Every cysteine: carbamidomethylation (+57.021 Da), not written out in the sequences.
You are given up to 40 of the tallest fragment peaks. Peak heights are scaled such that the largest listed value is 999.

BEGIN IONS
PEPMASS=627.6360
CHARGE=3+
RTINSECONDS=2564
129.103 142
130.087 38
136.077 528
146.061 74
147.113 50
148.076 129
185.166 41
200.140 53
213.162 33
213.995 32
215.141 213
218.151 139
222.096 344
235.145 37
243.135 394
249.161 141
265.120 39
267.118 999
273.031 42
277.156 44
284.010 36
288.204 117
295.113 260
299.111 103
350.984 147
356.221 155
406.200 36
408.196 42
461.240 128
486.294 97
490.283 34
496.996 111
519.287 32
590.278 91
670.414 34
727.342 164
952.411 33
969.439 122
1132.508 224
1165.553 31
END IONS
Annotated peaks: y1-H2O (129.103); y1-NH3 (130.087); Y immonium (136.077); y1 (147.113); LV-CO internal (185.166); y2-H2O (200.140); LV internal (213.162); LE-CO internal (215.141); y2 (218.151); LE internal (243.135); YL-CO internal (249.161); a2 (267.118); YL internal (277.156); b2 (295.113); LEL internal (356.221); YLE internal (406.200); b3 (408.196); y4 (461.240); YLEL internal (519.287); y5 (590.278); y6 (727.342); y8-NH3 (952.411); y8 (969.439); y9 (1132.508)
Ranked matches: {"MYLELVYNQHENEAK": "almost certain"}
Mods: none | Elemental formula: C83H125N21O27S | Monoisotopic mass: 1879.8774 Da | Mass error: +4.6 ppm | Matched intensity: 74% | Measured neutral mass: 1879.886 Da | Residues whose order the peaks leave open: M1-Y2, E4-V6, N8-Q9, N12-E13

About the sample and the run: The biological material was derived from Homo sapiens. The fragments were produced by HCD.